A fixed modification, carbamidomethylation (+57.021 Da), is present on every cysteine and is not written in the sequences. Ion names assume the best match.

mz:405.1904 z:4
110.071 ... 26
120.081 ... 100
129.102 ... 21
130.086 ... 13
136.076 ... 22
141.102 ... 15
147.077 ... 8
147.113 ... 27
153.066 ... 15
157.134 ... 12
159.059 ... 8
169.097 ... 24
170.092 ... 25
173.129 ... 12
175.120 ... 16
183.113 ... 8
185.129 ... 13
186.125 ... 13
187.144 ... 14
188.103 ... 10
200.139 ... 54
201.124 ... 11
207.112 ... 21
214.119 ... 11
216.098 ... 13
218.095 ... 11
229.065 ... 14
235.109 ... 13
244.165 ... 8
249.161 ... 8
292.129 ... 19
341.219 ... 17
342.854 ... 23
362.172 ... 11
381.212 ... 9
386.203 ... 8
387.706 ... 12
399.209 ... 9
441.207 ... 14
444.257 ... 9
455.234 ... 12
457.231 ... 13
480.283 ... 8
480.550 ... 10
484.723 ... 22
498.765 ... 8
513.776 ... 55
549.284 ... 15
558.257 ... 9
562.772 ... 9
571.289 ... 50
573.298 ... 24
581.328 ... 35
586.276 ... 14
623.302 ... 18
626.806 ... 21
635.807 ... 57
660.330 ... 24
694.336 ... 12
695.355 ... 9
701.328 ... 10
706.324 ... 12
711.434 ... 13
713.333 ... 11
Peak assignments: 147.11 = y1 +K, 455.23 = y5, 586.28 = y6 +M, 362.17 = y7^2 +H, 441.21 = y9^2 +SA, 484.72 = y10^2 +S, 558.26 = y11^2 +F, 216.10 = b2 +NT, 129.10 = y1-H2O, 130.09 = y1-NH3, 186.13 = y2-H2O, 188.10 = a2, 110.07 = immonium H, 120.08 = immonium F
ID: NTLSSFSSAHMGGHGK (99%)
Modifications: none; Theoretical neutral mass: 1616.7365 Da; Mass error: -2.5 ppm; Explained intensity: 26%; Backbone bonds with an ion: 8 of 15; Protein's organism: Mus musculus; Observed mass: 1616.732 Da

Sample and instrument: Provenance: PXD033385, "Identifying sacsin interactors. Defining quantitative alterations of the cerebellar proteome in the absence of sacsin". The study covers Homo sapiens and Mus musculus. Experimental condition: strain: C57BL/6; material: cerebellum; genotype: wild type; extract: whole tissue lysate (8 M urea); method: Orbitrap Exploris 480. Digestion was done with trypsin. Note that fragmentation was by HCD.